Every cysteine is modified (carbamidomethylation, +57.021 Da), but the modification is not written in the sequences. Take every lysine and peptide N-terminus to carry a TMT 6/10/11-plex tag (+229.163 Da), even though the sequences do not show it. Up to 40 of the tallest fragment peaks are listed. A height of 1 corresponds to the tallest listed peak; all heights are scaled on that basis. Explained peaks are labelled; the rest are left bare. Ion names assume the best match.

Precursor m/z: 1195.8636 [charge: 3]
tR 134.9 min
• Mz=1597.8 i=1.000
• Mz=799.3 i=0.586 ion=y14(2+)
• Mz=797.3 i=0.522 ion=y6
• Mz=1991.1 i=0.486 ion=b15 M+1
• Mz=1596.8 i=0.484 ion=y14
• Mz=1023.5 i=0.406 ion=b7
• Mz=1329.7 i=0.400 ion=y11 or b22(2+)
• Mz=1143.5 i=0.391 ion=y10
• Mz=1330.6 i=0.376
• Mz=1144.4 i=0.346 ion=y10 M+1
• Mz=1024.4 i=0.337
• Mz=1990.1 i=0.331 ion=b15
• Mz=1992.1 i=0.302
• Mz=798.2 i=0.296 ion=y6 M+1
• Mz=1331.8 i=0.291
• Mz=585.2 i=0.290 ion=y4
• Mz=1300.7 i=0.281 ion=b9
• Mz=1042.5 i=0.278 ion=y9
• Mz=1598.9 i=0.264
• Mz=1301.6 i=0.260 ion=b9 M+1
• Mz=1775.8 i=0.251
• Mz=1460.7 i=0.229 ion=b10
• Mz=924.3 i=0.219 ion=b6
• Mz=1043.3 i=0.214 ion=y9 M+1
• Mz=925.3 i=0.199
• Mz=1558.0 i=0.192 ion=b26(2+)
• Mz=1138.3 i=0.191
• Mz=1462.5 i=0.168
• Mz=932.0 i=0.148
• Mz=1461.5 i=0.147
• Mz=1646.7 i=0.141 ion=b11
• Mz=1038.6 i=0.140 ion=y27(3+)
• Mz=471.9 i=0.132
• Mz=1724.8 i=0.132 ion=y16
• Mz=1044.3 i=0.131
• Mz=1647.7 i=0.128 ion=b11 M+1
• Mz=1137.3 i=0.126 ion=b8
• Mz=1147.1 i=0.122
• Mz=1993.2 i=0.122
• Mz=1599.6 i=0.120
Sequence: QDCSGFVNYCWQSGAPGIWTGGMPDICHR (very high, 99%)
Modified residues: only the fixed ones | Calculated monoisotopic mass: 3584.5685 Da | Precursor error: +0.1 ppm | Backbone bonds with an ion: 14 of 28 | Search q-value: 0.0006 | Protein: Uncharacterized protein (PAPYR_1808, A0ABQ8URD1) | Residues: 136-164 | Taxon: Paratrimastix pyriformis | Observed mass: 3584.569 Da | Residues the ladder does not order: Q1-D2, C3-F6, Q12-S13, G14-A15, P16-W19, G21-M23, P24-D25, C27-R29

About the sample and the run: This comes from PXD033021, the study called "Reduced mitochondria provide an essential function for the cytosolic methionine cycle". Organism: Paratrimastix pyriformis. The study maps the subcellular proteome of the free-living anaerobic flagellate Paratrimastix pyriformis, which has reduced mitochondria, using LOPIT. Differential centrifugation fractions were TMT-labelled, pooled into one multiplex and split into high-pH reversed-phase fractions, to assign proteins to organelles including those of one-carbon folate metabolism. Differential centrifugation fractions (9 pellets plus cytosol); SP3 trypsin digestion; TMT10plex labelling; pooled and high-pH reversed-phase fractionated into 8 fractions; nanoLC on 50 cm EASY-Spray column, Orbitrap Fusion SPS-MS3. Recorded for this sample: material: cells; tmt channels: differential centrifugation subcellular fractions (LOPIT). Digestion was done with trypsin. Recorded with CID fragmentation (instrument: Orbitrap Fusion). Fragment tolerance: 0.5 m/z.